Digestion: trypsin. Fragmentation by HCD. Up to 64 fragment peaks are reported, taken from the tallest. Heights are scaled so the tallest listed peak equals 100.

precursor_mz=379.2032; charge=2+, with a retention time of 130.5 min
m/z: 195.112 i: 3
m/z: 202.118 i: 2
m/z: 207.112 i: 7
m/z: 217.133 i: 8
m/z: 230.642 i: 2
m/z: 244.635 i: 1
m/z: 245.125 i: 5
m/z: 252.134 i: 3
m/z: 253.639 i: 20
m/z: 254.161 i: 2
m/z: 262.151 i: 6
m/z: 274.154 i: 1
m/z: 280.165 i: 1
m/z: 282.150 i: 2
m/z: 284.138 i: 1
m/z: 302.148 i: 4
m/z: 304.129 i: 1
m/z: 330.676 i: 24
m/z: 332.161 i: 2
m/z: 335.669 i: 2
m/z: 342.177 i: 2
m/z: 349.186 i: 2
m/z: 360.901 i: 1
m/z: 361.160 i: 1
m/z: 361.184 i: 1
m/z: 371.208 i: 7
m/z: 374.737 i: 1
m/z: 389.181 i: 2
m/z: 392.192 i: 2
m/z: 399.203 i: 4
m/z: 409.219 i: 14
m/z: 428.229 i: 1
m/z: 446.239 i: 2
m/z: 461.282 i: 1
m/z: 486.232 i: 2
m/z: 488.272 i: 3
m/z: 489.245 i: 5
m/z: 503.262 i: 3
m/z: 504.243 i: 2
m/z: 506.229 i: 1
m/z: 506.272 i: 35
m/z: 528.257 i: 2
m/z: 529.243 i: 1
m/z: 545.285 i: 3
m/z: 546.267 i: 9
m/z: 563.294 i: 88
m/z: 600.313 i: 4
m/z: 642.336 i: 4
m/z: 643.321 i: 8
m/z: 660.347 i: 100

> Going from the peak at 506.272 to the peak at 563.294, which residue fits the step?
The two peaks differ by 57.022; this matches glycine (G), residue mass 57.021.

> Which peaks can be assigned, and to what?
b2 195.11, y4-H2O++ 244.64, y2-NH3 245.13, b3 252.13, y4++ 253.64, y2 262.15, y5++ 282.15, internal-GPF 302.15, y6++ 330.68, internal-PFS 332.16, b4 349.19, internal-GPFS 389.18, y3-NH3 392.19, internal-PGPF 399.20, y3 409.22, internal-PGPFS 486.23, y4-NH3 489.25, y4 506.27, y5-H2O 545.29, y5-NH3 546.27, y5 563.29, y6-H2O 642.34, y6-NH3 643.32, y6 660.35

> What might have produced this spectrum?
PPGPFSR (prob. 98%)